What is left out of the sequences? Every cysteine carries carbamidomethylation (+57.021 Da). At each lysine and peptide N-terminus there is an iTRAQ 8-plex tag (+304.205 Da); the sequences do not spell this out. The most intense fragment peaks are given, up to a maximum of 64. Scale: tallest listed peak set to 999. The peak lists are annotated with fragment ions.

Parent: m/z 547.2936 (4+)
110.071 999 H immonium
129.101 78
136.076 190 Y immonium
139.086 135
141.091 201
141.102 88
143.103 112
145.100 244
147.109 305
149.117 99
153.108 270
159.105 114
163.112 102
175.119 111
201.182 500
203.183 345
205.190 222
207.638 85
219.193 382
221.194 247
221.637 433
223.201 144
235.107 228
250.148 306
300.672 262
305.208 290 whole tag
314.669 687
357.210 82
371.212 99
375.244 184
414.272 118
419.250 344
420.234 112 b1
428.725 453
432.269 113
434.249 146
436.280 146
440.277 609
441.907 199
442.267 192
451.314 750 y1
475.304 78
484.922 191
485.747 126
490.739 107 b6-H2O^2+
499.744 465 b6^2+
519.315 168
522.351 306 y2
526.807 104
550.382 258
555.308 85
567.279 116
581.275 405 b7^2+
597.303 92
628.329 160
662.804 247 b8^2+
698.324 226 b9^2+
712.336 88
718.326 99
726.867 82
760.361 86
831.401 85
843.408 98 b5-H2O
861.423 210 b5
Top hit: DDPQTHYYAVAVAK [0.99]
PTMs: only the fixed ones; Monoisotopic mass: 2185.1629 Da; Precursor error: -8.0 ppm; Backbone bonds with an ion: 8 of 13

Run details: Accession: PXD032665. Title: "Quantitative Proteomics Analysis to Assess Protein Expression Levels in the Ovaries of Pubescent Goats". Sample organism: Capra hircus. Sample conditions: strain: Anhui white goat; material: ovary; itraq mix: prepubertal and pubertal ovaries. The peptides come from proteins digested with trypsin. Which instrument? Q Exactive HF.